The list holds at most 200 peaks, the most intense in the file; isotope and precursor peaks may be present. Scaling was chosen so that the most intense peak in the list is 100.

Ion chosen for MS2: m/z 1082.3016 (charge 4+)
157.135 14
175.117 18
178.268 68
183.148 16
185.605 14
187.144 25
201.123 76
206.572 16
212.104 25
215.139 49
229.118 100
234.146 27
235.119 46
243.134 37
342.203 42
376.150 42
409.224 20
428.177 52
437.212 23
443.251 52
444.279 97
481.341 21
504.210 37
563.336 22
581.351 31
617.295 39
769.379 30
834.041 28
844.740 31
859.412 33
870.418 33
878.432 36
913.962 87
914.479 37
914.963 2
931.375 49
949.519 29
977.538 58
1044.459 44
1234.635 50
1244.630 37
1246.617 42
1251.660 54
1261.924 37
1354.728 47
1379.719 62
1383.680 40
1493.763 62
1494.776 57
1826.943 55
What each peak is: y2 234.146, y4 444.279, y5 581.351, y9 977.538, y11^3 409.224, y13 1379.719, y14 1493.763, y17 1826.943, y17^2 913.962, b2 229.118, b3 342.203, b4 443.251, b9 870.418, y5-H2O 563.336, y23-NH3^2 1234.635, a2 201.123, PYD internal 376.150, PDSGA internal 428.177, DLAH internal 437.212, PYDQ internal 504.210, PYDQL internal 617.295, y14 13C 1494.776
Call: DLLTPDSGAPYDQLIEIDLSTLEPHVNGPFTPDLAHPISK
Match confidence: probable
Close rivals: none in contention
Monoisotopic mass: 4325.1743 Da
Matched intensity: 55%
Bond coverage: 12 of 39
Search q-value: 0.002
Source protein: aconitate hydratase (g.37025, A0A1B6G2I2)
Position in protein: 97-136
Neutral mass: 4325.177 Da
Residues the ladder does not order: D1-L2, P5-A9, P10-E23, P24-V26, G28-P29, F30-T31, P32-A35, P37-I38, S39-K40

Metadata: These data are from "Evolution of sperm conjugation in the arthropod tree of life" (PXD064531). Experimental condition: organism: Cuerna striata; material: spermatostyles (pooled from several males); extract: SDS-PAGE gel slice, in-gel tryptic digest; fraction: gel slice 2. Protein cleavage by trypsin. Tandem mass spectra were obtained on Orbitrap Fusion Lumos.